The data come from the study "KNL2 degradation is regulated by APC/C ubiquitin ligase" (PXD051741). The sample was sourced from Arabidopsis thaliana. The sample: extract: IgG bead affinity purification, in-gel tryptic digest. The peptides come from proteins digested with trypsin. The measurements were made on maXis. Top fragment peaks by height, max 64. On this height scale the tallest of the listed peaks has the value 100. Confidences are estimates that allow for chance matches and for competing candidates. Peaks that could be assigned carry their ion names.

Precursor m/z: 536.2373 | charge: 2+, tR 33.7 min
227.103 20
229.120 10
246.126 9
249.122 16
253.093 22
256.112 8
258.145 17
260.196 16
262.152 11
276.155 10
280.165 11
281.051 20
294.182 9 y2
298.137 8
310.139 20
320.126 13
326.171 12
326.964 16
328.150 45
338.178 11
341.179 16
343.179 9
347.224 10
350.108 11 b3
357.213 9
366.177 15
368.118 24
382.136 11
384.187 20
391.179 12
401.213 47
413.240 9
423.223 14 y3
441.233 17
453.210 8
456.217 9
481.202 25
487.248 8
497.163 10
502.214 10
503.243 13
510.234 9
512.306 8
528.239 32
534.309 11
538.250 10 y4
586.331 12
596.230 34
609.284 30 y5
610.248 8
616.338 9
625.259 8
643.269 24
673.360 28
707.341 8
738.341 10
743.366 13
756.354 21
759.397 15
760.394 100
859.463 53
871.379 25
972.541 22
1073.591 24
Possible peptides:
1. M(ox)SDIADEFK 0.75